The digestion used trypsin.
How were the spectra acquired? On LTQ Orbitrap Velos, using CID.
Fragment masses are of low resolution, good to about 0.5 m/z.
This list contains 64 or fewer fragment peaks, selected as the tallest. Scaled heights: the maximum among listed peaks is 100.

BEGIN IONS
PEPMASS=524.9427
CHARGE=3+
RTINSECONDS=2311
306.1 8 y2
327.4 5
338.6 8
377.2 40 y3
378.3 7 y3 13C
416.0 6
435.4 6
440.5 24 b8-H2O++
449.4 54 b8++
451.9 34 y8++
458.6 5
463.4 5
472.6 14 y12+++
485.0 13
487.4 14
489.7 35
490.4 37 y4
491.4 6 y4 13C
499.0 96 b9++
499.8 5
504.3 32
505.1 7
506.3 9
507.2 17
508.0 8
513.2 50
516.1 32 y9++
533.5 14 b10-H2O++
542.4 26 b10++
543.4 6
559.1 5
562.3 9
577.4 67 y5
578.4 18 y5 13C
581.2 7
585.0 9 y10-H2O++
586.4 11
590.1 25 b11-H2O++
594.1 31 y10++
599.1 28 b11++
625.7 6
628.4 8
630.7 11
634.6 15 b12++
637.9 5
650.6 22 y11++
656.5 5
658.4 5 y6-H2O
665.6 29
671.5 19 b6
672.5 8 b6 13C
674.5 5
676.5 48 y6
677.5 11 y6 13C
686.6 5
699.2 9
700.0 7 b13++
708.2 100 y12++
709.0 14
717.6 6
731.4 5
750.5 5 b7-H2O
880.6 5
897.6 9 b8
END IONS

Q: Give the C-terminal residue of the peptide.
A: Arginine, written R.

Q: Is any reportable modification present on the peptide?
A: No modification to report.

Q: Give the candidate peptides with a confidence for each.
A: GTDLRQPEVSIAMR
Estimated probability: 99%
Competing matches: none in contention